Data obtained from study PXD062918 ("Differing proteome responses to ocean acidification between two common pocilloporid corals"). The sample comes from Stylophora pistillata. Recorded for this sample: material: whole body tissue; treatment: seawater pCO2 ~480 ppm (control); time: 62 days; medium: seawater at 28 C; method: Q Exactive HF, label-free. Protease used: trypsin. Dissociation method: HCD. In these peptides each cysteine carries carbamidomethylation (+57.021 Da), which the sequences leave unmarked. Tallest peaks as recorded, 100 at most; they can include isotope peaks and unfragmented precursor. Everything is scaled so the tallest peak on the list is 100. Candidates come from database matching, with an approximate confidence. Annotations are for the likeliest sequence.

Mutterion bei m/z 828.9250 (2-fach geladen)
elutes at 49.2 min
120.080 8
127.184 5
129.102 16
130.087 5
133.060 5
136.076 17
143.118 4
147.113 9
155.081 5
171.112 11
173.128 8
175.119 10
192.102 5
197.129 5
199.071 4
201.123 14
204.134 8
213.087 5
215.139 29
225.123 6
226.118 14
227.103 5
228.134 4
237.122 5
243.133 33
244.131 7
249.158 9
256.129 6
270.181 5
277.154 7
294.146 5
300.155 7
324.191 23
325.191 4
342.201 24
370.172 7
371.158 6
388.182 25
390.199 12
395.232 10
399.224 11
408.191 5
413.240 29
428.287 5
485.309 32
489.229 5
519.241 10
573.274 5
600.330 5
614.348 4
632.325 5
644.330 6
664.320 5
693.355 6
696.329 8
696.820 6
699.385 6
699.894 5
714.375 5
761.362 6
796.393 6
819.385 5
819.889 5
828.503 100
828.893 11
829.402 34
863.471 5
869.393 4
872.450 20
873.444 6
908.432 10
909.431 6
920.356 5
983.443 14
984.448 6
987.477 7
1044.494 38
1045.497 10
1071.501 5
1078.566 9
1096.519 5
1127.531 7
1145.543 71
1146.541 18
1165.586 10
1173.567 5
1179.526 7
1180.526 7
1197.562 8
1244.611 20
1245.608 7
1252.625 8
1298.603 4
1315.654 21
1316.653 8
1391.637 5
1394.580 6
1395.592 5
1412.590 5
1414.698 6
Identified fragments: 147.113 is y1+, 428.287 is y4+, 485.309 is y5+, 600.330 is y6+, 714.375 is y7+, 872.450 is y9+, 987.477 is y10+, 1044.494 is y11+, 1145.543 is y12+, 573.274 is y12++, 1244.611 is y13+, 1315.654 is y14+, 1414.698 is y15+, 243.133 is b2+, 342.201 is b3+, 413.240 is b4+, 129.102 is y1-H2O+, 130.087 is y1-NH3+, 1127.531 is y12-H2O+, 225.123 is b2-H2O+, 324.191 is b3-H2O+, 395.232 is b4-H2O+, 215.139 is a2+, 143.118 is int VA-CO, 155.081 is int GP, 171.112 is int VA, 173.128 is int VT-CO, 201.123 is int VT, 226.118 is int GPA, 270.181 is int VAV, 1045.497 is y11+ iso1, 1146.541 is y12+ iso1, 1245.608 is y13+ iso1, 1316.653 is y14+ iso1
Likeliest peptide: EIVAVTGDGTNDGPALK
How sure: 0.99
Modifications: none | Elemental formula: C70H117N19O27 | Monoisotopic mass: 1655.8366 Da | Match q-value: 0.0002 | Precursor neutral mass: 1655.835 Da